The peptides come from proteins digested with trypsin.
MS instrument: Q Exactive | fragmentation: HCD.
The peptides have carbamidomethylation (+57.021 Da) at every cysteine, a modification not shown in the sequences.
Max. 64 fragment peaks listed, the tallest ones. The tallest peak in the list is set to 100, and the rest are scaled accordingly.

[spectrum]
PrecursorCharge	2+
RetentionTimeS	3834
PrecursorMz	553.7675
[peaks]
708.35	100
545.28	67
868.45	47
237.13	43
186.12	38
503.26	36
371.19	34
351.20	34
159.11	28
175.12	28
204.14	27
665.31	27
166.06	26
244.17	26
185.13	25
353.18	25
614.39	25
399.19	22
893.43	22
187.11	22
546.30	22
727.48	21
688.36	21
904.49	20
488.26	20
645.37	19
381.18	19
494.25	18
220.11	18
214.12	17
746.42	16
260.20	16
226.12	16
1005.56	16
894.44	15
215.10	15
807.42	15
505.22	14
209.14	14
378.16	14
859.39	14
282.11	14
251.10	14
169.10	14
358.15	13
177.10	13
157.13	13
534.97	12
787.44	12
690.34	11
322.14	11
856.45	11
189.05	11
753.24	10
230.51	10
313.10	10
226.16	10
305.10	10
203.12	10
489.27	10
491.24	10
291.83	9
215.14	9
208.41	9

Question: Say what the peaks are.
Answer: 204.14 y2 +GK, 351.20 y3 +F, 488.26 y4 +H, 545.28 y5 +G, 708.35 y6 +Y, 807.42 y7 +V, 894.44 y8 +S, 399.19 b4, 186.12 y2-H2O, 187.11 y2-NH3, 282.11 b3-H2O, 381.18 b4-H2O, 371.19 a4, 358.15 YGH internal, 505.22 YGHF internal

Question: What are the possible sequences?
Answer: [Gln->pyro-Glu]-QTSVYGHFGK [firm, 99%]

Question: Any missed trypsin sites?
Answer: None present.

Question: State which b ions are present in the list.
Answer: b4.